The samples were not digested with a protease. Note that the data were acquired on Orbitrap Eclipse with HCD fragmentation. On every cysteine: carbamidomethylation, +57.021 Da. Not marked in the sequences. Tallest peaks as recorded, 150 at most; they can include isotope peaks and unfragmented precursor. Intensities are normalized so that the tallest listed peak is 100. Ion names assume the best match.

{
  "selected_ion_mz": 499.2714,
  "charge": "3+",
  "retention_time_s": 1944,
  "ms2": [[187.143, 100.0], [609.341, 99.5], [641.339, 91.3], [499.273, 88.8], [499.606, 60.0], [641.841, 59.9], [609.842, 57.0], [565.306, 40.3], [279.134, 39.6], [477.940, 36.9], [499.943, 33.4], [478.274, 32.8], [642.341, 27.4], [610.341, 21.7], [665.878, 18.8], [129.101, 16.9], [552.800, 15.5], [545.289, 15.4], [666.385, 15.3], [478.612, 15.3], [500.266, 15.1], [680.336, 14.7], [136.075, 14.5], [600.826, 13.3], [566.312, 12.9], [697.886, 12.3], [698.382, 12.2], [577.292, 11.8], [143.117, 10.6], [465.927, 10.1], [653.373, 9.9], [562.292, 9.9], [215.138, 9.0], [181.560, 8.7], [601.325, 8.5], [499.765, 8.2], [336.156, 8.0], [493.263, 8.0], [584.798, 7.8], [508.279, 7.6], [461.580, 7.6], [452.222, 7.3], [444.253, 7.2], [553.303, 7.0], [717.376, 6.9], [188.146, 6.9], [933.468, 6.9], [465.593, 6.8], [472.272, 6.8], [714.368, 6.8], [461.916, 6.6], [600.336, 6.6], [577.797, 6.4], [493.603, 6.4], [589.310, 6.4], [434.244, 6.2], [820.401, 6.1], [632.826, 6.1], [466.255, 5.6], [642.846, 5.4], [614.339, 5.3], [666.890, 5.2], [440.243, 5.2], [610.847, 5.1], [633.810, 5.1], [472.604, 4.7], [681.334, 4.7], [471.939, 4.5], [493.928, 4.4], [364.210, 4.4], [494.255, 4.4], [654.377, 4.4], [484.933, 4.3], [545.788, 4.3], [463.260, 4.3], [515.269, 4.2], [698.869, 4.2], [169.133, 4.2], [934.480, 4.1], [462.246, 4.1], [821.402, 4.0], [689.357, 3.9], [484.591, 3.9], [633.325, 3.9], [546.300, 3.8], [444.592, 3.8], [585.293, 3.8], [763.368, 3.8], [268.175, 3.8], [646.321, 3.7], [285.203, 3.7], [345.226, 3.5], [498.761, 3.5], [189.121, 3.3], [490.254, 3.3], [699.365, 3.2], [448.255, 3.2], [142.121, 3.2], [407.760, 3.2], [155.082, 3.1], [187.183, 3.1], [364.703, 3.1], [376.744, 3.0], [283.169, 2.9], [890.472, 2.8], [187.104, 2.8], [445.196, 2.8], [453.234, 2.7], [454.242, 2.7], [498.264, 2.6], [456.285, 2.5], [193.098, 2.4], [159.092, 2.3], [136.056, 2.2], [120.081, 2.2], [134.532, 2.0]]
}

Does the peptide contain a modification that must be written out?
Yes, modified as follows: oxidation on M7.

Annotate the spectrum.
189.121 [y2 +GI], 345.226 [y3 +R], 508.279 [y4 +Y], 565.306 [y5 +G], 680.336 [y6 +D], 577.292 [y10++], 641.339 [y11++ +K], 697.886 [y12++ +L], 465.593 [y12+++], 215.138 [b2 +TL], 466.255 [b8++], 763.368 [y7-CH4SO], 545.289 [y10-CH4SO++], 609.341 [y11-CH4SO++], 632.826 [y11-NH3++], 665.878 [y12-CH4SO++], 689.357 [y12-NH3++], 187.143 [a2], 477.940 [precursor-CH4SO+++], 493.263 [precursor-H2O+++], 499.273 [precursor+++], 136.075 [immonium Y], 188.146 [a2 13C], 465.927 [y12+++ 13C], 478.274 [precursor-CH4SO+++ 13C], 478.612 [precursor-CH4SO+++ 13C2], 499.606 [precursor+++ 13C], 499.943 [precursor+++ 13C2], 545.788 [y10-CH4SO++ 13C], 566.312 [y5 13C], 577.797 [y10++ 13C], 609.842 [y11-CH4SO++ 13C], 610.341 [y11-CH4SO++ 13C2], 610.847 [y11-CH4SO++ 13C3], 633.325 [y11-NH3++ 13C], 641.841 [y11++ 13C], 642.341 [y11++ 13C2], 642.846 [y11++ 13C3], 666.385 [y12-CH4SO++ 13C], 666.890 [y12-CH4SO++ 13C2], 681.334 [y6 13C], 698.382 [y12++ 13C]

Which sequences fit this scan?
TLKRLGM(ox)DGYRGI - 99%